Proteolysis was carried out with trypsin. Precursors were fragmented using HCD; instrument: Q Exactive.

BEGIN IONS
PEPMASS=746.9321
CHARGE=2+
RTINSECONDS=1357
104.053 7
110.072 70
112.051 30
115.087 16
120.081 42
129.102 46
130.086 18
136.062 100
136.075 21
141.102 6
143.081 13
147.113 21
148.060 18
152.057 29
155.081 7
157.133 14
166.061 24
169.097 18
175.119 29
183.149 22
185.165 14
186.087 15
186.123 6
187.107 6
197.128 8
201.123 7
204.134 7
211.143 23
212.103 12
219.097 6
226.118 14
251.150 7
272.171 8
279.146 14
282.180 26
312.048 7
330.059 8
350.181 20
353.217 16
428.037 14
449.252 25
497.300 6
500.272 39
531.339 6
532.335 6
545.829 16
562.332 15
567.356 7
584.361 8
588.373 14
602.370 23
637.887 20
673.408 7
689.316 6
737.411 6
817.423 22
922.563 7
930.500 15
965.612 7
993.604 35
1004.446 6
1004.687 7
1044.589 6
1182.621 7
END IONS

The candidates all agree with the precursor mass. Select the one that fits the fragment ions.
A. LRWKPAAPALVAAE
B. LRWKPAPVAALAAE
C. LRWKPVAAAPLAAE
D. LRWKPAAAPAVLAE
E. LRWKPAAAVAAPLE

Answer: C
Ion types: b and y; matched: 6 for A, 7 for B, 11 for C, 5 for D and 6 for E.

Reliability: near certain
Peak identities: y1 (148.060) | y2 (219.097) | b9++ (497.300) | y5 (500.272) | b10++ (545.829) | b4 (584.361) | b11++ (602.370) | b12++ (637.887) | b13++ (673.408) | b8 (922.563) | b9 (993.604)